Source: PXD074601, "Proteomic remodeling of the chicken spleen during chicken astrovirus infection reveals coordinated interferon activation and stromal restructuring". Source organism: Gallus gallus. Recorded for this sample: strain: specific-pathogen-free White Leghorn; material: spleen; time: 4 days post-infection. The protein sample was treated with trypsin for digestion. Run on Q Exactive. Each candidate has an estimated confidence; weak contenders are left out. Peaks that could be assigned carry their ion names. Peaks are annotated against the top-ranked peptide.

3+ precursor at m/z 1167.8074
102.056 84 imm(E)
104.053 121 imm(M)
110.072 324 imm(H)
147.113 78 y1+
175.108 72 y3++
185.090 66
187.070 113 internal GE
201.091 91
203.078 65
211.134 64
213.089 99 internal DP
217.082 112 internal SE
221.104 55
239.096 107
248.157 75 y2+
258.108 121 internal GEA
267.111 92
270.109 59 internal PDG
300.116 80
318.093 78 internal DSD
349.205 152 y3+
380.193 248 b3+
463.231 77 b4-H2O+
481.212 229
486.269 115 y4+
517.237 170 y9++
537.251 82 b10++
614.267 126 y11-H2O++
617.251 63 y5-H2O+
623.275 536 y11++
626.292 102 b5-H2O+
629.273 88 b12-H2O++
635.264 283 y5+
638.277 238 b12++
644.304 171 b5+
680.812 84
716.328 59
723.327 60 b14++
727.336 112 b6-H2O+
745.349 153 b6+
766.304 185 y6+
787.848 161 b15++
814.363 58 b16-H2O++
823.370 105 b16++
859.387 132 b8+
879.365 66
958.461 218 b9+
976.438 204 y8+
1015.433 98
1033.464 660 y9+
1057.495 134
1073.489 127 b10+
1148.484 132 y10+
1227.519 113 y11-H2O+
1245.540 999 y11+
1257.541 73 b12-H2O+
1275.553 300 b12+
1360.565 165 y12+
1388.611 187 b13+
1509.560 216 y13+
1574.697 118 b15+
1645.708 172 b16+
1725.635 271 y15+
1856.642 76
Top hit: IEHTYTGGVDSDLGEAMSEC[Methylthio]DPDGPLMC[Methylthio]HTTK
ID confidence: confident, 99%
Mods: methylthio (MMTS) blocking on C20 and methylthio (MMTS) blocking on C28
Molecular formula: C142H221N37O54S6
Precursor mass error: -0.1 ppm
Intensity explained: 86%
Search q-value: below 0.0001
Neutral mass: 3500.400 Da
Order taken from the database: I1-H3, T4-Y5, S11-D12, S18-E19, P25-L26